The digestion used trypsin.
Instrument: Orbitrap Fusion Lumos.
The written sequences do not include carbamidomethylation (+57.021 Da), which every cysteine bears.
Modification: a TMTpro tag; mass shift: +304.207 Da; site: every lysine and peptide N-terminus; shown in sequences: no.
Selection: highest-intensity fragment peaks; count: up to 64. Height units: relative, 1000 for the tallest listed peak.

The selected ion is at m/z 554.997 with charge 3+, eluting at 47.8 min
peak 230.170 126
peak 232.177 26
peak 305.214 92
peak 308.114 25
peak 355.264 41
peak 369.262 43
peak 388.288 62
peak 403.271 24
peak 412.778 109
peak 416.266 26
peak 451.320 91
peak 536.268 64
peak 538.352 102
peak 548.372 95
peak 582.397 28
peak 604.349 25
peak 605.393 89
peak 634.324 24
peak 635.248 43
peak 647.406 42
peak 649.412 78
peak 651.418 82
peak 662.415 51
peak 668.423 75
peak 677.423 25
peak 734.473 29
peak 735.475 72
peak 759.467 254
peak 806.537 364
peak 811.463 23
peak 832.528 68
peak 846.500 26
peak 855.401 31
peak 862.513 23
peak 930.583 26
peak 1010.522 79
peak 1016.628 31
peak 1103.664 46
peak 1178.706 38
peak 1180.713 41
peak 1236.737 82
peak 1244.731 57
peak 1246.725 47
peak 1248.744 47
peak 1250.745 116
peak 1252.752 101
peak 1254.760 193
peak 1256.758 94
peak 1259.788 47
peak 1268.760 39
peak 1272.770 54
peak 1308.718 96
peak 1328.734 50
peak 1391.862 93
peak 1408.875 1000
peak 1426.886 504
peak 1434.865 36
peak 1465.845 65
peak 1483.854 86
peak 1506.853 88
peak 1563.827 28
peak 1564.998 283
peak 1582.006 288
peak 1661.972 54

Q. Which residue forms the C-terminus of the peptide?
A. Lysine, written K.

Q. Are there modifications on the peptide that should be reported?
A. Yes, list phosphorylation on S2.

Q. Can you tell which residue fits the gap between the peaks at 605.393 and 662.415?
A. gap=57.022; residue=glycine (G); residue mass=57.021

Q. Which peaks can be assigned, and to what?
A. 806.537 -> b2-H3PO4, 759.467 -> y5, 548.372 -> y2, 305.214 -> cleaved tag, 451.320 -> y1, 605.393 -> y3, 662.415 -> y4, 369.262 -> b1(2+)

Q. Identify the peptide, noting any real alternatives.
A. KS(+79.97)PGGPK, probability 98%